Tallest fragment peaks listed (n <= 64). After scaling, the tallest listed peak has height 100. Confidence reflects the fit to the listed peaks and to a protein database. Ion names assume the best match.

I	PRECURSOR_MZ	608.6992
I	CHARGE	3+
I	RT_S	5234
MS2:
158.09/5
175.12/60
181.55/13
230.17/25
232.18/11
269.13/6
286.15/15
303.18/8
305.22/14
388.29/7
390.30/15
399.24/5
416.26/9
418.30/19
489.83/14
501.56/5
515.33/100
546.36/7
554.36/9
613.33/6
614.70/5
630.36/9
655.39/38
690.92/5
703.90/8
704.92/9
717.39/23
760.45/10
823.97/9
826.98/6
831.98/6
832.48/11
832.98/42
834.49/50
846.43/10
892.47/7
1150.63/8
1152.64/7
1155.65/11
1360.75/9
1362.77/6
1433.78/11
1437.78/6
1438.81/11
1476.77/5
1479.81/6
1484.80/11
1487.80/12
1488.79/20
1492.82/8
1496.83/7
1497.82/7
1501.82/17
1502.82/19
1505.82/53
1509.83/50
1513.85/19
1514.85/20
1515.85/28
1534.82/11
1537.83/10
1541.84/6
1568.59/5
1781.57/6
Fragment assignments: 175.12 is y1; 303.18 is y2; 416.26 is y3; 515.33 is y4; 630.36 is y5; 717.39 is y6; 846.43 is y7; 703.90 is y9^2; 418.30 is b1; 546.36 is b2; 489.83 is b3^2; 554.36 is b4^2; 655.39 is b6^2; 704.92 is b7^2; 158.09 is y1-17; 286.15 is y2-17; 399.24 is y3-17; 613.33 is y5-17; 390.30 is a1; 305.22 is cleaved tag
Rank 1: [+304.2071]-LQK[+304.2071]ESDVLQR [confident]
PTMs: a TMTpro tag on the N-terminus and a TMTpro tag on K3; Explained intensity: 38%; Taxon: Mus musculus; Stretches of unproven order: none

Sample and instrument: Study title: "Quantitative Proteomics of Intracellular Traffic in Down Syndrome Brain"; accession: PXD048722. Taxon: Mus musculus. Conditions of this sample: strain: Ts65Dn x B6C3F1 offspring; material: cerebral cortex synaptic fraction; extract: Triton-insoluble synaptic fraction. Digestion of the proteins employed trypsin. Which instrument? Orbitrap Fusion.